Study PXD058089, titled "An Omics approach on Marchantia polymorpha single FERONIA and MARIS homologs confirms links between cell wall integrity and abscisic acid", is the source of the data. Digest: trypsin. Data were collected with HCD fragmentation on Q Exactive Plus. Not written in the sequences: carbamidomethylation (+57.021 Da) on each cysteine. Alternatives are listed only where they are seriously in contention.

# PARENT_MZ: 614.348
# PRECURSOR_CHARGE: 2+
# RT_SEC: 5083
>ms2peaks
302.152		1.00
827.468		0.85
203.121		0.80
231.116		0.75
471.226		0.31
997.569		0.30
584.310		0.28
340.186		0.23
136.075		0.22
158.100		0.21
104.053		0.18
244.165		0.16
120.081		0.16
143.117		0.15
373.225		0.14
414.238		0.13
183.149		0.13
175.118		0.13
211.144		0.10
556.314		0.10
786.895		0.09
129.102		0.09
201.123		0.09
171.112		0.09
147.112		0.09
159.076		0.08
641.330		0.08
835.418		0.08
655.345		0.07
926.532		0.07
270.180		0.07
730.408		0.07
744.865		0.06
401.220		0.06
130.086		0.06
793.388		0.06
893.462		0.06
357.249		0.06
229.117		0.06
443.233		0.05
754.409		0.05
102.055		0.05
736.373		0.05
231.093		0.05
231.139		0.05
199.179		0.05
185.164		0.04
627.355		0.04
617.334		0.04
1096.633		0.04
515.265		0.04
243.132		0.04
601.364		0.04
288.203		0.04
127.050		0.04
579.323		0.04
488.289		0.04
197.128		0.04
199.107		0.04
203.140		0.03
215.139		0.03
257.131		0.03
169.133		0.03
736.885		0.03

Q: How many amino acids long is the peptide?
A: Residues: 11.

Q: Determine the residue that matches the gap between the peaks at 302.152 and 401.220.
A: The step is 99.068; valine (V) has residue mass 99.068 and matches it.

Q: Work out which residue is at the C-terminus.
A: K = lysine.

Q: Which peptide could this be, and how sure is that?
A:
1) MVAVPIEMLPK (very high, 99%)

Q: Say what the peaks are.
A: 102.06 is imm E; 104.05 is imm M; 129.10 is y1-H2O; 130.09 is y1-NH3; 143.12 is int(VA-CO); 147.11 is y1; 169.13 is int(VP-CO); 171.11 is int(VA); 183.15 is int(PI-CO); 197.13 is int(VP); 203.12 is a2; 211.14 is int(PI); 215.14 is int(IE-CO); 231.12 is b2; 243.13 is int(IE); 244.17 is y2; 270.18 is int(VAV); 302.15 is b3; 340.19 is int(PIE); 357.25 is y3; 373.23 is a4; 401.22 is b4; 414.24 is y7++; 471.23 is int(PIEM); 488.29 is y4; 584.31 is int(PIEML); 617.33 is y5; 730.41 is y6; 827.47 is y7; 926.53 is y8; 997.57 is y9; 1096.63 is y10

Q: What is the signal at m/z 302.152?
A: The ion at m/z 302.152 is b3, corresponding to the first 3 residues (MVA), charge 1+.

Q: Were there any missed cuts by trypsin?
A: Zero missed sites.

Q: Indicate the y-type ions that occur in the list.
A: y1, y2, y3, y4, y5, y6, y7, y8, y9 and y10.

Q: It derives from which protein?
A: Elongation factor-like 1 (Mp_5g09030, A0AAF6BGG5), residues 399 to 409.